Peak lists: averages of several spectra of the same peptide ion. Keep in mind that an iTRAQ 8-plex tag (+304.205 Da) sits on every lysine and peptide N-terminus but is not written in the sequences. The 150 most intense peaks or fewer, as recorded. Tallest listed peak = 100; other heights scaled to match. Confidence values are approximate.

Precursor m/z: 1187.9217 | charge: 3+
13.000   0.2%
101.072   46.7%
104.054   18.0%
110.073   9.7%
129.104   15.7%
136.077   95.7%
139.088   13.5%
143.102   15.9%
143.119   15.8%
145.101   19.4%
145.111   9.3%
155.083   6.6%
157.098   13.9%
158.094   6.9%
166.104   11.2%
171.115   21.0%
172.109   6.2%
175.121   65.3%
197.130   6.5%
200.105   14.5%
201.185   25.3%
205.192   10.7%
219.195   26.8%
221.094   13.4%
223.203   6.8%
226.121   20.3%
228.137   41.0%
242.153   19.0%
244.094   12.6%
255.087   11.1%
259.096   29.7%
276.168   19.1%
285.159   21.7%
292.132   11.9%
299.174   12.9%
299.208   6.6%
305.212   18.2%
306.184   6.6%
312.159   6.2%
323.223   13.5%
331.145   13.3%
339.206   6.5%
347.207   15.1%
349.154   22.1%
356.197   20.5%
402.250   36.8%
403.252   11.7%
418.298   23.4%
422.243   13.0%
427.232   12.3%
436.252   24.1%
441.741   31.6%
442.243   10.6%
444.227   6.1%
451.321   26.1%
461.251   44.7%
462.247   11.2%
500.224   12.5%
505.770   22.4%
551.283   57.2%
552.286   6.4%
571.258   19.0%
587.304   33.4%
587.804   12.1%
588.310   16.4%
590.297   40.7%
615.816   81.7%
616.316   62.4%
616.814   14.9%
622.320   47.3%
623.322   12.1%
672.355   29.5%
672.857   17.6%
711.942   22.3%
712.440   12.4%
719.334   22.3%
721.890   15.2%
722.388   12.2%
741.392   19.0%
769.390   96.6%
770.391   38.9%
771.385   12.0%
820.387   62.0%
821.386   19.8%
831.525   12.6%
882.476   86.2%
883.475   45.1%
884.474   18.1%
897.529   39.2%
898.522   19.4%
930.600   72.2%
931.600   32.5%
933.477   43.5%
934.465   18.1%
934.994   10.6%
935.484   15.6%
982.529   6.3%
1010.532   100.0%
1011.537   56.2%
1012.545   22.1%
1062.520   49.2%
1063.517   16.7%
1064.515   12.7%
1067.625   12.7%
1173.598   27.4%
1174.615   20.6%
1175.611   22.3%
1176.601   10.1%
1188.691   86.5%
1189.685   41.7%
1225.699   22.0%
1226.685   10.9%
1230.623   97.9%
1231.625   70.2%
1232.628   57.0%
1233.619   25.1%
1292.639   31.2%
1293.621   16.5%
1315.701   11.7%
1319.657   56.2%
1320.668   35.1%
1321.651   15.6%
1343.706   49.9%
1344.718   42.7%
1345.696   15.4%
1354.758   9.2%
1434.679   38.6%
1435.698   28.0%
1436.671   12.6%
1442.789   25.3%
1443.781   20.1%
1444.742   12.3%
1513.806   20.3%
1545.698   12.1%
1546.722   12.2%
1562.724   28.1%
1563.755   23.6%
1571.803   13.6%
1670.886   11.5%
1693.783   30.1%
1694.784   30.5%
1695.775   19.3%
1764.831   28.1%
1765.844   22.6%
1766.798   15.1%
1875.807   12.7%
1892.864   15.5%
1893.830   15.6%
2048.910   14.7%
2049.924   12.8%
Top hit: MDAFIQYGIVAGVQAMQDSGLEITEENATR - 0.99
Modified residues: only the fixed ones
Molecular formula: C146[13C]7H245N40[15N]O52S2
Bond coverage: 27 of 29
Species: Escherichia coli
Annotated peaks: 101.072: immonium Q; 104.054: immonium M; 129.104: internal GV-CO; 136.077: immonium Y; 143.119: internal GI-CO; 157.098: internal GV; 158.094: y(1)-NH3; 171.115: internal GI; 172.109: internal QA-CO; 175.121: y(1); 200.105: internal QA; 221.094: internal YG; 228.137: internal VQ; 242.153: internal IQ; 244.094: internal QD; 259.096: internal EE; 276.168: y(2); 285.159: internal GVQ; 292.132: internal QY; 299.174: internal VQA; 305.212: whole tag; 331.145: internal QAM; 347.207: y(3); 349.154: internal QYG; 356.197: internal AGVQ; 436.252: b(1); 444.227: y(4)-NH3; 461.251: y(4); 462.247: y(4) iso1; 551.283: b(2); 552.286: internal FIQY; 590.297: y(5); 622.320: b(3); 623.322: b(3) iso1; 719.334: y(6); 741.392: a(4); 769.390: b(4); 770.391: b(4) iso1; 771.385: b(4) iso2; 820.387: y(7); 821.386: y(7) iso1; 882.476: b(5); 883.475: b(5) iso1; 884.474: b(5) iso2; 933.477: y(8); 934.465: y(8) iso1; 935.484: y(8) iso2; 982.529: a(6); 1010.532: b(6); 1011.537: b(6) iso1; 1012.545: b(6) iso2; 1062.520: y(9); 1063.517: y(9) iso1; 1064.515: y(9) iso2; 1173.598: b(7); 1174.615: b(7) iso1; 1175.611: y(10); 1176.601: y(10) iso1; 1230.623: b(8); 1231.625: b(8) iso1; 1232.628: b(8) iso2; 1233.619: b(8) iso3; 1315.701: a(9); 1319.657: y(12); 1320.668: y(12) iso1; 1321.651: y(12) iso2; 1343.706: b(9); 1344.718: b(9) iso1; 1434.679: y(13); 1435.698: y(13) iso1; 1442.789: b(10); 1443.781: b(10) iso1; 1513.806: b(11); 1545.698: y(14)-NH3; 1546.722: y(14)-NH3 iso1; 1562.724: y(14); 1563.755: y(29)++; 1693.783: y(15); 1694.784: y(15) iso1; 1695.775: y(15) iso2; 1764.831: y(16); 1765.844: y(16) iso1; 1892.864: y(17)

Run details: The origin of the sample is Escherichia coli. Spectra were acquired by HCD fragmentation.